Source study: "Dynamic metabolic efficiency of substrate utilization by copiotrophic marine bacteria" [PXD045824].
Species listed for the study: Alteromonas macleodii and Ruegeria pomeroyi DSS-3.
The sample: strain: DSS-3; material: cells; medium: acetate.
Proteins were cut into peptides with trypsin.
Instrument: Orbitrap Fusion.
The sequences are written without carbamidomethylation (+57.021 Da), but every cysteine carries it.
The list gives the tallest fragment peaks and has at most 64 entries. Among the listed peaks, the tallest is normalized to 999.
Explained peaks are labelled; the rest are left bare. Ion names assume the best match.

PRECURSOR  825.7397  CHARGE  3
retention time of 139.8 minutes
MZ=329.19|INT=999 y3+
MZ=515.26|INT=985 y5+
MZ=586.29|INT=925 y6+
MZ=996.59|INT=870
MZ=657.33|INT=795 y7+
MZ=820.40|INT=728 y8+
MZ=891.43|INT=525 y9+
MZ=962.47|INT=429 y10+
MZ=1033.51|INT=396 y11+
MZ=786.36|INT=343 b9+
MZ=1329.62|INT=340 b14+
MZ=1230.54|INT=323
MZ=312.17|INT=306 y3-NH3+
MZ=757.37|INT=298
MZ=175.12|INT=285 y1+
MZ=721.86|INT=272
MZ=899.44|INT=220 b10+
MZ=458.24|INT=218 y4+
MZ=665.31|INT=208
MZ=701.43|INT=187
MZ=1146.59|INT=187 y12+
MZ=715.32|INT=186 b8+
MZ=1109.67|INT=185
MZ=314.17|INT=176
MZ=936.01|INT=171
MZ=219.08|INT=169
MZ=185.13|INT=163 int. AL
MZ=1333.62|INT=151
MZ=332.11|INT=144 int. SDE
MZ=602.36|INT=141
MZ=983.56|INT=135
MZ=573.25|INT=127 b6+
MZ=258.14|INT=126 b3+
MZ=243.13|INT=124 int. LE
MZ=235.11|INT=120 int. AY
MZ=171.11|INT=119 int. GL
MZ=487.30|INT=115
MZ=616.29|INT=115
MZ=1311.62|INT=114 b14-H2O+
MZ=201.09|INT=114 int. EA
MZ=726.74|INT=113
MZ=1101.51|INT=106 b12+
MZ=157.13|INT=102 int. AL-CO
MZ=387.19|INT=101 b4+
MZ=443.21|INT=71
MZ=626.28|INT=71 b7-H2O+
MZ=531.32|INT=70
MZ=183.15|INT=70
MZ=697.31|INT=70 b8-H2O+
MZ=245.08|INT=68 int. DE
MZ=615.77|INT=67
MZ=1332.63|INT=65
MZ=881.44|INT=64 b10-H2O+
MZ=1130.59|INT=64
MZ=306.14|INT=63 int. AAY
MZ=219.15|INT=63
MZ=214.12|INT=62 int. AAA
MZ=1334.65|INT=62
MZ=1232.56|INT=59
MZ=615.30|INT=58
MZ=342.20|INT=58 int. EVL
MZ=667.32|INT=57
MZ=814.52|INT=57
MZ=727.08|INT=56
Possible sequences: {"SGLEGEAAALSDEVLAAAYAAGEPGR": "99%"}
Calculated monoisotopic mass: 2474.1925 Da | Precursor mass error: +1.9 ppm | Intensity explained: 69% | Bond coverage: 18 of 25 | Protein: Glycine betaine transporter (opuD, Q5LNL7) | Protein's organism: Ruegeria pomeroyi | Neutral mass: 2474.197 Da